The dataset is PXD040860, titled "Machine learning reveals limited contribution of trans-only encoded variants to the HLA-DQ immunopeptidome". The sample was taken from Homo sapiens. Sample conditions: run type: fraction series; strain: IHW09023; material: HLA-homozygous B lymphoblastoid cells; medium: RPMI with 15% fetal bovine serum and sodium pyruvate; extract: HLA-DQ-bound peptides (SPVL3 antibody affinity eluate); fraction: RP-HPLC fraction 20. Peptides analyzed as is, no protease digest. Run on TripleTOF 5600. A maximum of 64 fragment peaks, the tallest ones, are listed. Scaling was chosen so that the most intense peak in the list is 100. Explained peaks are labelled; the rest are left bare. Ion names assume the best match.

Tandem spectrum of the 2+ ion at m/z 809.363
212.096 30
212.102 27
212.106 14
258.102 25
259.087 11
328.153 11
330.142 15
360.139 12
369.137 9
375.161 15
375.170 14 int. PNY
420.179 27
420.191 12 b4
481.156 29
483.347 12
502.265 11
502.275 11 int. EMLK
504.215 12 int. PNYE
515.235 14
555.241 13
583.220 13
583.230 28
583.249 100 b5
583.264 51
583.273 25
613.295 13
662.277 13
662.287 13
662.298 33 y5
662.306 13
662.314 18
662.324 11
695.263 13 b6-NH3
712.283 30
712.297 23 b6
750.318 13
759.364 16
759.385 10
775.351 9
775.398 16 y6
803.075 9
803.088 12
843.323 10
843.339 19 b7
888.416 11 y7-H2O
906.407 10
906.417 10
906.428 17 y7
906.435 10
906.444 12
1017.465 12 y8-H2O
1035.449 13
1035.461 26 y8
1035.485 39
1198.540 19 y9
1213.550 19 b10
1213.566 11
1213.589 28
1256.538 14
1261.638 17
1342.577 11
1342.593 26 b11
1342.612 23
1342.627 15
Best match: (pyro)-QPPNYEMLKEEQE, firm, 99%
PTMs: cyclisation to pyroglutamate on the N-terminus
Elemental formula: C70H104N16O26S
Calculated mass: 1616.7028 Da
Bonds covered: 7 of 12
From protein: Interferon-induced transmembrane protein 2 (IFITM2, Q01629)
Position in protein: 15-27
Species: Homo sapiens
Observed mass: 1616.711 Da